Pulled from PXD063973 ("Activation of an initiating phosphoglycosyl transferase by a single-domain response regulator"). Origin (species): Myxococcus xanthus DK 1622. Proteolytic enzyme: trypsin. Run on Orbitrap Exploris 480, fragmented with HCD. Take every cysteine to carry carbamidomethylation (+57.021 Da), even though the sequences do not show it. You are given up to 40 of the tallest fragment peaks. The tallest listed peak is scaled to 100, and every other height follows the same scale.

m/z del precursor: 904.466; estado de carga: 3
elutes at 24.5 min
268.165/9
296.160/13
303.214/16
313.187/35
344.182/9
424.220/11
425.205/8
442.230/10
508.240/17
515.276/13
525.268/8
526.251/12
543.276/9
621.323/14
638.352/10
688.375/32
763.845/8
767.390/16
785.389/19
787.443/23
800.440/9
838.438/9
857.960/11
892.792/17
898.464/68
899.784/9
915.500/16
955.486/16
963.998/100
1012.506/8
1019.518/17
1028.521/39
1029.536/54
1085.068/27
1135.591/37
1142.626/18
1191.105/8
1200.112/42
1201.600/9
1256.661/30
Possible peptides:
#1 QAIETLEPDDKDTLLNQVNAAEKR - 99%
Mods: none
Formula: C114H191N33O43
Monoisotopic mass: 2710.3774 Da
Intensity explained: 87%
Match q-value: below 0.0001
From protein: Uncharacterized protein (MXAN_3776, Q1D5W5)
Observed mass: 2710.376 Da
Order taken from the database: Q1-A2, P8-D9, K11-L14, N19-E22, K23-R24
Peak assignments: 296.160: b3-NH3; 303.214: y2; 313.187: b3; 344.182: int. IET; 424.220: b4-H2O; 425.205: b4-NH3; 442.230: b4; 515.276: y9 2+; 525.268: b5-H2O; 526.251: b5-NH3; 543.276: b5; 638.352: b6-H2O; 688.375: y6; 767.390: b7-H2O; 787.443: y7; 800.440: y14 2+; 857.960: y15 2+; 898.464: p-H2O 3+; 915.500: y8; 955.486: y17-NH3 2+; 963.998: y17 2+; 1012.506: b18 2+; 1019.518: y18-H2O 2+; 1028.521: y18 2+; 1029.536: y9; 1085.068: y19 2+; 1135.591: y20 2+; 1142.626: y10; 1191.105: y21-H2O 2+; 1200.112: y21 2+; 1256.661: y22 2+